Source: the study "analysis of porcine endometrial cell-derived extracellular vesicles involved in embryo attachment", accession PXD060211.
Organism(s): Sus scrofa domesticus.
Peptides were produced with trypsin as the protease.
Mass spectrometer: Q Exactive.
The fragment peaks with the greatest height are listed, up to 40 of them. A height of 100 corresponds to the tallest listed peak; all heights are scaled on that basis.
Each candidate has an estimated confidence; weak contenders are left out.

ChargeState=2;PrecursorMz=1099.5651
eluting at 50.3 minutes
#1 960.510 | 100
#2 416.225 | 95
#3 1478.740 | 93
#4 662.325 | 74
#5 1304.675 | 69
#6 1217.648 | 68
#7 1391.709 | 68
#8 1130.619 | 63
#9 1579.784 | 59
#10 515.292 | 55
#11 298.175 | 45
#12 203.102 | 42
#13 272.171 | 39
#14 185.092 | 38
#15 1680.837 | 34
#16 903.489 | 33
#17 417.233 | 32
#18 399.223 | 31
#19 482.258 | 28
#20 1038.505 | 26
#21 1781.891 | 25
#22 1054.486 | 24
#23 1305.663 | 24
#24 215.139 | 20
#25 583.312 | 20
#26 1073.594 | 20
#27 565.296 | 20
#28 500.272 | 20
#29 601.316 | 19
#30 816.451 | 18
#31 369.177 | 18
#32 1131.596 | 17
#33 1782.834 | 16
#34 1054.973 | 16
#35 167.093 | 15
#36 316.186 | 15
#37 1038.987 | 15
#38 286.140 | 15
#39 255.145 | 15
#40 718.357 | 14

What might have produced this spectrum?
TTITTTTSSSSGLGSSTIVGSPR (confident)

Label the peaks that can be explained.
185.092 is b2-H2O, 203.102 is b2, 215.139 is internal TI, 255.145 is y2-NH3, 272.171 is y2, 298.175 is b3-H2O, 316.186 is b3, 399.223 is b4-H2O, 416.225 is y4, 417.233 is b4, 500.272 is b5-H2O, 515.292 is y5, 601.316 is b6-H2O, 816.451 is y8, 903.489 is y9, 960.510 is y10, 1073.594 is y11, 1130.619 is y12, 1217.648 is y13, 1304.675 is y14, 1391.709 is y15, 1478.740 is y16, 1579.784 is y17, 1680.837 is y18, 1781.891 is y19

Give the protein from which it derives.
Myeloid associated differentiation marker (MYADM, A0A8D1RZD6), residues 77 to 99.

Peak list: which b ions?
b2, b3 and b4.

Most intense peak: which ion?
m/z 960.510 is labelled y10, which refers to the last 10 residues (GSSTIVGSPR), charge 1+.

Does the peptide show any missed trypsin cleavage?
No.